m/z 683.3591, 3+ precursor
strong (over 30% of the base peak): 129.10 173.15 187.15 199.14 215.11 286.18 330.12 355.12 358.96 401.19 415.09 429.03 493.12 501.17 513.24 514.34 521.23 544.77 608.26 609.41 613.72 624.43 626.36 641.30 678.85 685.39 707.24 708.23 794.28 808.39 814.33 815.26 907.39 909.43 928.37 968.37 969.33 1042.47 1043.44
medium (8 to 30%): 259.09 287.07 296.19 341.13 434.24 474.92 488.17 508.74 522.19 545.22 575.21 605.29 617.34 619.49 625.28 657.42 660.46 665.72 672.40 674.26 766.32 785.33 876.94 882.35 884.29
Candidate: TRVTNIENNVVTVSSGETK - 99%
Modified residues: none | Elemental formula: C84H146N26O33 | Calculated mass: 2047.0546 Da | Precursor error: +0.4 ppm | Intensity explained: 26% | Bonds covered: 10 of 18 | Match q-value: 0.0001 | Species: Trichodesmium erythraeum | Observed mass: 2047.055 Da | Order not fixed by the main ion series: T1-I6, G16-K19
Interpreted peaks: 434.24 y4 | 521.23 y5 | 608.26 y6 | 707.24 y7 | 808.39 y8 | 907.39 y9 | 685.39 b6 | 814.33 b7 | 928.37 b8 | 1042.47 b9 | 129.10 y1-18 | 1043.44 b9 13C

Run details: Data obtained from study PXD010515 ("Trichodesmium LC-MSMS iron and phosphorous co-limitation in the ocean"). The sample under study is from Trichodesmium erythraeum IMS101. Sample conditions: strain: IMS101. Peptides were generated by digestion with trypsin. Spectra from Orbitrap Fusion. The fragment scans are low resolution (about ±0.5 m/z).